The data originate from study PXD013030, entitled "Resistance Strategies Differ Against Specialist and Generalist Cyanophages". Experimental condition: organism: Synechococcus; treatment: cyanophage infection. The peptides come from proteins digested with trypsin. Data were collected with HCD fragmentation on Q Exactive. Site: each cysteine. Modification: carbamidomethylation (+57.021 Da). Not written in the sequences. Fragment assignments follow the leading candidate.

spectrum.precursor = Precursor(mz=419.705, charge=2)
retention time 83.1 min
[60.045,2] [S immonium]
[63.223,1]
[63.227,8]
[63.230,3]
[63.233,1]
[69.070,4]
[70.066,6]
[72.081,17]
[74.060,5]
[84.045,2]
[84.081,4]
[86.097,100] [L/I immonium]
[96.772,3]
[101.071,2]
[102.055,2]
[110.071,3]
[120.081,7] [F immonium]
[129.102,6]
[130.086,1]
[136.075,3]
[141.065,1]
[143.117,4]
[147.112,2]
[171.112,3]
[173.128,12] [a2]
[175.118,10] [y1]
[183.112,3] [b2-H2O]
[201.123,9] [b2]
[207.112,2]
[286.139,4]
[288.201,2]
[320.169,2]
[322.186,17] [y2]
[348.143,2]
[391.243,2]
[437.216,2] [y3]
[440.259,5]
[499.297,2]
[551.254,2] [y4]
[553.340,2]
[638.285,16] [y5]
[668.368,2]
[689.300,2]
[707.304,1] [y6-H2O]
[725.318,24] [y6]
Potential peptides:
1. ISSNDFR (prob. 0.99)
Modified residues: none; Chemical formula: C35H55N11O13; Calculated mass: 837.3981 Da; Explained intensity: 65%; Order not fixed by the main ion series: none